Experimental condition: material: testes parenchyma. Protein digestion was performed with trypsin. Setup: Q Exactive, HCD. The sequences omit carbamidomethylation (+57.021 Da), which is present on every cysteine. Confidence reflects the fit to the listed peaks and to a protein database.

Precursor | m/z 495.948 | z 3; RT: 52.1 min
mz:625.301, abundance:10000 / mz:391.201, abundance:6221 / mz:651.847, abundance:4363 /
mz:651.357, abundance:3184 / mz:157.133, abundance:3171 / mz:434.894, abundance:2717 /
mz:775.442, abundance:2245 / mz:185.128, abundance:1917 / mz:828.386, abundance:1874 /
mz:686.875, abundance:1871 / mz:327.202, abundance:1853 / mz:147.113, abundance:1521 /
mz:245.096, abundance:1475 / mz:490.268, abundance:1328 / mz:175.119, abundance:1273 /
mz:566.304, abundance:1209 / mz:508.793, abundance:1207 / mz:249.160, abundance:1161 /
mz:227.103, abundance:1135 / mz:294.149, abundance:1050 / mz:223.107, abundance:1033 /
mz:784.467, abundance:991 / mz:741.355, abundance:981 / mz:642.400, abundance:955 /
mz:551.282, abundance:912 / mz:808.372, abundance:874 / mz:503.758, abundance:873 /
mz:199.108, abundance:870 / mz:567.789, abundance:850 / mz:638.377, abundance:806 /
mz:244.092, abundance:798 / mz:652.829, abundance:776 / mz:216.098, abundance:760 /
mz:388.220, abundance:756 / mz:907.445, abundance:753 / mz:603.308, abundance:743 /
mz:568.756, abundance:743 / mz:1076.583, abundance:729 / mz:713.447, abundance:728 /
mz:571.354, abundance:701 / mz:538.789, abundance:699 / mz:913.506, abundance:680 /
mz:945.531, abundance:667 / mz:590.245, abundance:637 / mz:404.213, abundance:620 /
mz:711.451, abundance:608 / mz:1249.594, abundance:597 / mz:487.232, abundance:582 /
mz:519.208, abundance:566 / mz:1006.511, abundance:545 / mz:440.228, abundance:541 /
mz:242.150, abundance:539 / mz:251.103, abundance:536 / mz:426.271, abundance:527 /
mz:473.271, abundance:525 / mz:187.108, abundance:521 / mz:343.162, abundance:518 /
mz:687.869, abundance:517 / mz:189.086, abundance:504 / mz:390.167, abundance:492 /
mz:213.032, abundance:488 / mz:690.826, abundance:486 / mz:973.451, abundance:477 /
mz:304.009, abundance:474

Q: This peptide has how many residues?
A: 14 amino acid residues.

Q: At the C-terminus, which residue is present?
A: Arginine, R.

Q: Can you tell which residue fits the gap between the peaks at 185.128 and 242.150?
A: Measured gap 57.022 versus residue mass 57.021: a match to glycine (G).

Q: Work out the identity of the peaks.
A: 175.119 -> y1 | 638.377 -> y5 | 775.442 -> y6 | 388.220 -> y6(2+) | 945.531 -> y8 | 473.271 -> y8(2+) | 508.793 -> y9(2+) | 566.304 -> y10(2+) | 651.357 -> y12(2+) | 686.875 -> y13(2+) | 185.128 -> b2 | 242.150 -> b3 | 157.133 -> a2 | 490.268 -> precursor-17(3+) | 244.092 -> internal-DAG

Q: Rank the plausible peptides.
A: LAGLDAGLHQVHVR 99%
Probable co-eluting peptide: LYEQHHVVQDMLVPM(ox)K, charge 4, m/z 496.50; its peaks: 147.113 -> y1 | 294.149 -> y2 | 391.201 -> y3 | 808.372 -> b6 | 907.445 -> b7 | 1006.511 -> b8 | 1249.594 -> b10